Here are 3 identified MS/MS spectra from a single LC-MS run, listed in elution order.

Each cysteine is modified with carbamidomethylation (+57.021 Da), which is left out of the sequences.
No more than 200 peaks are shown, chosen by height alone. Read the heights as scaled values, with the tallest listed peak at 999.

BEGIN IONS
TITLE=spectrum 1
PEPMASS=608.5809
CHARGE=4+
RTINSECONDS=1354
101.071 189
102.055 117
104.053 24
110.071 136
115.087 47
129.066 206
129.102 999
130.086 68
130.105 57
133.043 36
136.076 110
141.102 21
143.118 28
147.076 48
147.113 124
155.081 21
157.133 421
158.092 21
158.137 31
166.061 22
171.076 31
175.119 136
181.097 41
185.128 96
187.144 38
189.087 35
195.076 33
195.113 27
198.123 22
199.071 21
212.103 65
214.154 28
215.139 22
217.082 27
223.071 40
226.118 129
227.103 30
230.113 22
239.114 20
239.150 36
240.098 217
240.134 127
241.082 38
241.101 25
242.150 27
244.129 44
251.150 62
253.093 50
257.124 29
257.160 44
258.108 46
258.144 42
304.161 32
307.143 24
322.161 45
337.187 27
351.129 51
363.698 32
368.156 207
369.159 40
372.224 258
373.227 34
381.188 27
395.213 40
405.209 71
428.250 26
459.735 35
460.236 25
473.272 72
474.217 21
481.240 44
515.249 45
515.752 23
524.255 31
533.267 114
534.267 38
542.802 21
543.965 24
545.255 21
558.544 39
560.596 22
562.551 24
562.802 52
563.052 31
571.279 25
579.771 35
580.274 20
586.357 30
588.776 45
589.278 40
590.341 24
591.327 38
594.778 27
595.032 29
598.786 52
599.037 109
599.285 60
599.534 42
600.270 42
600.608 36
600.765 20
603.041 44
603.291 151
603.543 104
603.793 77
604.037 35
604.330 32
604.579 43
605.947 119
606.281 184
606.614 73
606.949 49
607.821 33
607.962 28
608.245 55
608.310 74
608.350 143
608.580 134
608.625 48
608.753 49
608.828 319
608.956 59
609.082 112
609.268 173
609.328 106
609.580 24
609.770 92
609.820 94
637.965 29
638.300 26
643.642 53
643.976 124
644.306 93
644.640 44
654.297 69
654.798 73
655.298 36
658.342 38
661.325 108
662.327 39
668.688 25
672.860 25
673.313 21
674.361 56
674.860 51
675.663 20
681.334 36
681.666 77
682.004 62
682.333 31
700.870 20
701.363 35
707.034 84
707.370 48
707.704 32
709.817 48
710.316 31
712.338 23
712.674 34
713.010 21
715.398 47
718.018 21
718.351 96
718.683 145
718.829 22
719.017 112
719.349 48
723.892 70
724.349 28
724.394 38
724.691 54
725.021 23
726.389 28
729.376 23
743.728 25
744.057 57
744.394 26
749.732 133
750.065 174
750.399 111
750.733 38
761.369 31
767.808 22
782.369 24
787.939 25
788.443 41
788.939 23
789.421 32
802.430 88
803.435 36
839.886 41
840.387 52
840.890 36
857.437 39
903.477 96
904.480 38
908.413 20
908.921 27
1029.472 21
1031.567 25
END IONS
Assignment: AIKDTEAQKVSTQKTSEITPQK
P(correct): 99%
Taxon: Homo sapiens | Neutral mass: 2430.294 Da | Order not fixed by the main ion series: A1-I2, T5-E6, S11-Q13, P20-Q21
Identified fragments: y1 = 147.113 | y3 = 372.224 | y4 = 473.272 | y5 = 586.357 | y6 = 715.398 | y7 = 802.430 | y8 = 903.477 | y9 = 1031.567 | y12^2+ = 674.361 | y13^2+ = 723.892 | y14^2+ = 787.939 | y18^3+ = 668.688 | y19^3+ = 707.034 | y20^3+ = 749.732 | y20^4+ = 562.551 | b2 = 185.128 | b4 = 428.250 | b6 = 658.342 | b7 = 729.376 | b8 = 857.437 | b10^2+ = 542.802 | b13^2+ = 700.870 | b15^3+ = 543.965 | y1-H2O = 129.102 | y1-NH3 = 130.086 | y2-H2O = 257.160 | y2-NH3 = 258.144 | a2 = 157.133 | p-NH3^4+ = 604.330 | p^4+ = 608.580 | internal-KDTE = 474.217 | immonium Q = 101.071 | immonium E = 102.055 | y1-H2O isotope = 130.105 | a2 isotope = 158.137 | y3 isotope = 373.227 | y20^4+ isotope = 562.802 | y20^4+ 2nd isotope = 563.052 | p-NH3^4+ isotope = 604.579 | p^4+ isotope = 608.828 | p^4+ 2nd isotope = 609.082 | p^4+ 3rd isotope = 609.328 | y12^2+ isotope = 674.860 | y19^3+ isotope = 707.370 | y19^3+ 2nd isotope = 707.704 | y13^2+ isotope = 724.394 | y20^3+ isotope = 750.065 | y20^3+ 2nd isotope = 750.399 | y20^3+ 3rd isotope = 750.733 | y14^2+ isotope = 788.443 | y14^2+ 2nd isotope = 788.939 | y7 isotope = 803.435 | y8 isotope = 904.480

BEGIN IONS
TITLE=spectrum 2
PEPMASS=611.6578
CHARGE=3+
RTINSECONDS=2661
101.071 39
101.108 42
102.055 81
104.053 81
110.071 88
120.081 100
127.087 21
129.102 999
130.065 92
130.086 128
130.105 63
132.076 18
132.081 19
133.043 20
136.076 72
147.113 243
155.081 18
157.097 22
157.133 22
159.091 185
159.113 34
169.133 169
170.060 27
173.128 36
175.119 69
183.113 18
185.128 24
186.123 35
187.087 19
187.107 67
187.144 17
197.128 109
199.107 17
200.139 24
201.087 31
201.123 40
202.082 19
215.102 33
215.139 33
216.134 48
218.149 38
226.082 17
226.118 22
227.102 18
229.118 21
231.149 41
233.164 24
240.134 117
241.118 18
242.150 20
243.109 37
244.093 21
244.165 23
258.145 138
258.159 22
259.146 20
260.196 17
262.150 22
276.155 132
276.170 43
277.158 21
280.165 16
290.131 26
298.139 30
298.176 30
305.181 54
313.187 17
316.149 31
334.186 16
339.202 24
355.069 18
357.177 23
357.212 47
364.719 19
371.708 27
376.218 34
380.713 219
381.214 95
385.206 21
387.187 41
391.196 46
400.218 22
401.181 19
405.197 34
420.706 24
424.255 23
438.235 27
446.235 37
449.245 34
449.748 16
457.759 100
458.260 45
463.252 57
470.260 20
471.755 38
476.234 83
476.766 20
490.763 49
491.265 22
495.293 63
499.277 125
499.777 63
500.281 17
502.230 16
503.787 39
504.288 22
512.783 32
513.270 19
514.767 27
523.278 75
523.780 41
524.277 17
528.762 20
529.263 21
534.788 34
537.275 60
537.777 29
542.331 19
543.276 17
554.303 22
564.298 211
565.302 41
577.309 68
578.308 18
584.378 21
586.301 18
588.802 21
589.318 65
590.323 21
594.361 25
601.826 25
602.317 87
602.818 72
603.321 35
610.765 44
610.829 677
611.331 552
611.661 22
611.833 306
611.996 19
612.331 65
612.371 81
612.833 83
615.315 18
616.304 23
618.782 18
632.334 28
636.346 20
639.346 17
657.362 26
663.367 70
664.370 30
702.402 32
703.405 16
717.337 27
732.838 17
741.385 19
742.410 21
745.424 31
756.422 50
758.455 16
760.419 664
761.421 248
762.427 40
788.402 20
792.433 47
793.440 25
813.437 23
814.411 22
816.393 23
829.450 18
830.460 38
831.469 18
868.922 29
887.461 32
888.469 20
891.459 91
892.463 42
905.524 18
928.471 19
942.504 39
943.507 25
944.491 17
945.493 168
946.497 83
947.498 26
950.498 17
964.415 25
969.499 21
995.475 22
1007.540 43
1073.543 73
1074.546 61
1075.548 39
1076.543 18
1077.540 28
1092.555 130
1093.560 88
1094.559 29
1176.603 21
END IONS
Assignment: KEVGKDVWMPVTSASAK
P(correct): 99%
Taxon: Homo sapiens | Neutral mass: 1831.952 Da | Order not fixed by the main ion series: K1-E2, G4-K5
Identified fragments: y1 = 147.113 | y2 = 218.149 | y3 = 305.181 | y4 = 376.218 | y5 = 463.252 | y6 = 564.298 | y7 = 663.367 | y8 = 760.419 | y8^2+ = 380.713 | y9 = 891.459 | y9^2+ = 446.235 | y10 = 1077.540 | y11 = 1176.603 | y11^2+ = 588.802 | b2 = 258.145 | b3 = 357.212 | b5 = 542.331 | b6 = 657.362 | b7 = 756.422 | b8 = 942.504 | b8^2+ = 471.755 | b9 = 1073.543 | b9^2+ = 537.275 | y1-H2O = 129.102 | y1-NH3 = 130.086 | y2-H2O = 200.139 | y2-NH3 = 201.123 | y8-H2O = 742.410 | y8-H2O^2+ = 371.708 | b2-H2O = 240.134 | b2-NH3 = 241.118 | b3-H2O = 339.202 | b4-NH3^2+ = 199.107 | b6-H2O = 639.346 | b9-NH3^2+ = 528.762 | a1 = 101.108 | p^3+ = 611.661 | internal-PVT-H2O = 280.165 | internal-PVT = 298.176 | internal-PVTS = 385.206 | internal-VGKD = 400.218 | internal-DVW = 401.181 | internal-PVTSAS = 543.276 | immonium E = 102.055 | immonium M = 104.053 | immonium W = 159.091 | y1-H2O isotope = 130.105 | b2 isotope = 259.146 | y8^2+ isotope = 381.214 | b9-NH3^2+ isotope = 529.263 | b9^2+ isotope = 537.777 | y6 isotope = 565.302 | p^3+ isotope = 611.996 | y7 isotope = 664.370 | y8 isotope = 761.421 | y8 2nd isotope = 762.427 | y9 isotope = 892.463 | b8 isotope = 943.507 | b9 isotope = 1074.546 | b9 2nd isotope = 1075.548 | b9 3rd isotope = 1076.543

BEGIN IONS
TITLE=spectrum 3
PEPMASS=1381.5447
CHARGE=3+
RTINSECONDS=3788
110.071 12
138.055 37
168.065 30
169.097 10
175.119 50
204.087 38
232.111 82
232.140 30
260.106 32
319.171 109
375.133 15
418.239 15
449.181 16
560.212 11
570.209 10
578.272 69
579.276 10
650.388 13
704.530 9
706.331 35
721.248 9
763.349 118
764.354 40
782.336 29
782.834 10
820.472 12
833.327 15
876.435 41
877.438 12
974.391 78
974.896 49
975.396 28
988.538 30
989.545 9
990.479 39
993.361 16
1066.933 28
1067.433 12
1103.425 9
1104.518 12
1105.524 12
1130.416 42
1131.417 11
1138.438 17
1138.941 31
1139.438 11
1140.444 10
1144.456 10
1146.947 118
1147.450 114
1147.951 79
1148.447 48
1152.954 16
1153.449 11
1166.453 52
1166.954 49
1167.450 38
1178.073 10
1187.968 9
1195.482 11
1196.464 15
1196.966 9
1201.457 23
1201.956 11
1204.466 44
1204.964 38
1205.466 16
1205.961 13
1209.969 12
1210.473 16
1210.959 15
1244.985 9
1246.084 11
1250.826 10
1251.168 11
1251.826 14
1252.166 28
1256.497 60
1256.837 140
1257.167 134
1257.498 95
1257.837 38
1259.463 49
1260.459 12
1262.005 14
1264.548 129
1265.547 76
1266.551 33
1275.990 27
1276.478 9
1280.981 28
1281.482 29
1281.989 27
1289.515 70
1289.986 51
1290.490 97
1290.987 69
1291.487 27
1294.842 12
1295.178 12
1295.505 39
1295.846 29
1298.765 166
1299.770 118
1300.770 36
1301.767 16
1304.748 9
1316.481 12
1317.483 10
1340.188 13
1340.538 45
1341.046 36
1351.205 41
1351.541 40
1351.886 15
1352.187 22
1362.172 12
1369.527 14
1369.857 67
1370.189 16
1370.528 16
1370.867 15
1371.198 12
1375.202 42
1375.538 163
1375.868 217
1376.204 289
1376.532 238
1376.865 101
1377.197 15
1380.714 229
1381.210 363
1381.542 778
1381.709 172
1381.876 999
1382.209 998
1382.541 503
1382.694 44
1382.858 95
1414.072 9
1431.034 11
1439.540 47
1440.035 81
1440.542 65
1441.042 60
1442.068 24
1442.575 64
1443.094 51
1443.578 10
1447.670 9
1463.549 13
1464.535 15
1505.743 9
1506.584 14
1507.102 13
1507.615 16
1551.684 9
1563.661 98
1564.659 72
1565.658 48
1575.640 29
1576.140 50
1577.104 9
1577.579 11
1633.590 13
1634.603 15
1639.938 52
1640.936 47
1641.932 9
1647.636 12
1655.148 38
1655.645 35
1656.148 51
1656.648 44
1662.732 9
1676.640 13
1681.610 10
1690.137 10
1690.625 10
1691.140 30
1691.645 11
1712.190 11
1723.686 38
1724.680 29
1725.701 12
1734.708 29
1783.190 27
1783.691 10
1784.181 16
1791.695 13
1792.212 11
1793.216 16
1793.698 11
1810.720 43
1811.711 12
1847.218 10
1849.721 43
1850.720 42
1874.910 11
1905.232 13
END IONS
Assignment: CVDGQCICHEGFTGLDCGQHSCPSDCNNLGQCVSGR with an M+1 precursor
P(correct): 90%
Taxon: Homo sapiens | Neutral mass: 4141.612 Da (M+1 peak) | Order not fixed by the main ion series: C1-V2, G4-Q5, C6-I7, G14-L15, G18-Q19, P23-D25
Identified fragments: y1 = 175.119 | y2 = 232.140 | y3 = 319.171 | y4 = 418.239 | y5 = 578.272 | y6 = 706.331 | y7 = 763.349 | y8 = 876.435 | y9 = 990.479 | y10 = 1104.518 | y11 = 1264.548 | y14 = 1563.661 | y14^2+ = 782.336 | y15 = 1723.686 | y16 = 1810.720 | y17^2+ = 974.391 | y19^2+ = 1066.933 | y20^2+ = 1146.947 | y21^2+ = 1204.466 | y23^2+ = 1289.515 | y26^2+ = 1442.068 | y29^2+ = 1655.148 | y31^2+ = 1791.695 | y33^3+ = 1256.497 | y34^3+ = 1294.842 | b2 = 260.106 | b3 = 375.133 | b5 = 560.212 | b7 = 833.327 | b8 = 993.361 | b9 = 1130.416 | b10 = 1259.463 | b11 = 1316.481 | b12 = 1463.549 | b15 = 1734.708 | b16 = 1849.721 | b20^2+ = 1166.453 | b21^2+ = 1209.969 | b22^2+ = 1289.986 | b25^2+ = 1439.540 | b28^2+ = 1633.590 | b29^2+ = 1690.137 | y20-NH3^2+ = 1138.438 | y31-NH3^2+ = 1783.190 | y32-NH3^2+ = 1847.218 | b21-NH3^2+ = 1201.457 | b22-H2O^2+ = 1280.981 | b25-NH3^2+ = 1431.034 | b29-NH3^2+ = 1681.610 | a2 = 232.111 | p-H2O^3+ = 1375.202 | p-NH3^3+ = 1375.538 | p^3+ = 1381.210 | immonium H = 110.071 | y5 isotope = 579.276 | y7 isotope = 764.354 | y14^2+ isotope = 782.834 | y8 isotope = 877.438 | y17^2+ isotope = 974.896 | y17^2+ 2nd isotope = 975.396 | y19^2+ isotope = 1067.433 | y10 isotope = 1105.524 | b9 isotope = 1131.417 | y20-NH3^2+ isotope = 1138.941 | y20-NH3^2+ 2nd isotope = 1139.438 | y20^2+ isotope = 1147.450 | y20^2+ 2nd isotope = 1147.951 | y20^2+ 3rd isotope = 1148.447 | b20^2+ isotope = 1166.954 | b20^2+ 2nd isotope = 1167.450 | b21-NH3^2+ isotope = 1201.956 | y21^2+ isotope = 1204.964 | y21^2+ 2nd isotope = 1205.466 | y21^2+ 3rd isotope = 1205.961 | b21^2+ isotope = 1210.473 | y33^3+ isotope = 1256.837 | y33^3+ 2nd isotope = 1257.167 | y33^3+ 3rd isotope = 1257.498 | b10 isotope = 1260.459 | y11 isotope = 1265.547 | y11 2nd isotope = 1266.551 | b22-H2O^2+ isotope = 1281.482 | b22-H2O^2+ 2nd isotope = 1281.989 | b22^2+ isotope = 1290.490 | b22^2+ 2nd isotope = 1290.987 | b22^2+ 3rd isotope = 1291.487 | y34^3+ isotope = 1295.178 | y34^3+ 2nd isotope = 1295.505 | y34^3+ 3rd isotope = 1295.846 | b11 isotope = 1317.483 | p-NH3^3+ isotope = 1375.868 | p-NH3^3+ 2nd isotope = 1376.204 | p-NH3^3+ 3rd isotope = 1376.532 | p^3+ isotope = 1381.542 | p^3+ 2nd isotope = 1381.876 | p^3+ 3rd isotope = 1382.209 | b25^2+ isotope = 1440.035 | b25^2+ 2nd isotope = 1440.542 | b25^2+ 3rd isotope = 1441.042 | y26^2+ isotope = 1442.575 | y14 isotope = 1564.659 | y14 2nd isotope = 1565.658 | y29^2+ isotope = 1655.645 | y29^2+ 2nd isotope = 1656.148 | y29^2+ 3rd isotope = 1656.648 | b29^2+ isotope = 1690.625 | b29^2+ 2nd isotope = 1691.140 | b29^2+ 3rd isotope = 1691.645 | y15 isotope = 1724.680 | y31-NH3^2+ isotope = 1783.691 | y31-NH3^2+ 2nd isotope = 1784.181 | y31^2+ isotope = 1792.212 | y16 isotope = 1811.711 | b16 isotope = 1850.720

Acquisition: The biological source of the sample is Homo sapiens. The sample: method: strong cation exchange fractionation; extract: strong cation exchange peptide fraction; fraction: SCX fraction 5. The protease here was trypsin. Precursor fragmentation: HCD.